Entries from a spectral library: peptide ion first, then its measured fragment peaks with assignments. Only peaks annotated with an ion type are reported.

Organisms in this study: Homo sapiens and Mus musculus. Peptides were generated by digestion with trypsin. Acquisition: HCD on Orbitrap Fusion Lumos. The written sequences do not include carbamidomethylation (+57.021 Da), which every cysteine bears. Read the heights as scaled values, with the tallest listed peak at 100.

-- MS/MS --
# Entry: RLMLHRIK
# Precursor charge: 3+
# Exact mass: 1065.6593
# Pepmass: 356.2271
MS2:
  147.113 23 y1
  242.198 17 a2
  253.166 7 b2-NH3
  260.197 9 y2
  268.669 11 y4-NH3++
  270.193 76 b2
  277.182 25 y4++
  294.168 14 internal HR
  326.192 6 b5++
  350.224 6 parent-H2O+++
  350.552 16 parent-NH3+++
  373.238 45 a3
  395.729 10 b6-NH3++
  398.288 5 y3-H2O
  399.272 16 y3-NH3
  401.233 100 b3
  404.242 34 b6++
  407.251 6 internal LHR
  416.298 44 y3
  486.322 57 a4
  514.317 45 b4
  535.346 8 y4-H2O
  536.331 24 y4-NH3
  553.357 91 y4
  649.415 5 y5-NH3
  651.377 11 b5
  666.441 25 y5
  797.481 5 y6
Chance of being right: 99%

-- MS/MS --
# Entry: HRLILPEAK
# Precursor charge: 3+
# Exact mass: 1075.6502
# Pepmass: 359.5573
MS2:
  147.113 13 y1
  201.123 100 y2-NH3
  218.150 17 y2
  222.626 3 y4++
  260.672 9 b4++
  294.167 5 b2
  298.140 5 internal PEA
  317.214 9 b5++
  329.182 4 y3-H2O
  365.740 3 b6++
  407.251 7 b3
  444.245 13 y4
  492.340 6 a4
  520.335 17 b4
  605.424 6 a5
  633.418 17 b5
  859.512 3 b7
Chance of being right: 99%